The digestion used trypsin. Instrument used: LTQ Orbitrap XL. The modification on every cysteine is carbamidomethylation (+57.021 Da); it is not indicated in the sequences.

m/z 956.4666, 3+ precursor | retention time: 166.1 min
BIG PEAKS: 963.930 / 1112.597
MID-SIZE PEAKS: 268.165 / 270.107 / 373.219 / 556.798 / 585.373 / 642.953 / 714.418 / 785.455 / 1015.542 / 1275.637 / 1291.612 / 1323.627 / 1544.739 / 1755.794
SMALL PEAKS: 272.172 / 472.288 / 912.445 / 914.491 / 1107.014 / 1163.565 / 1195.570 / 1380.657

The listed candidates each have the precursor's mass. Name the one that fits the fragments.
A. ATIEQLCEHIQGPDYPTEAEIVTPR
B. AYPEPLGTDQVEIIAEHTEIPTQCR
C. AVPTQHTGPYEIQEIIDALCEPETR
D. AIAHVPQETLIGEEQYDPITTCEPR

It's A: ATIEQLCEHIQGPDYPTEAEIVTPR. The matched b and y ions number 17 for A, 0 for B, 1 for C and 1 for D.

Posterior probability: 99%
Peaks accounted for: 268.165: b3-H2O; 270.107: GPD internal; 272.172: y2; 373.219: y3; 472.288: y4; 556.798: y10 2+; 585.373: y5; 714.418: y6; 785.455: y7; 914.491: y8; 1015.542: y9; 1112.597: y10; 1195.570: b10; 1275.637: y11; 1291.612: y22 2+; 1323.627: b11; 1380.657: b12; 1544.739: y14; 1755.794: b15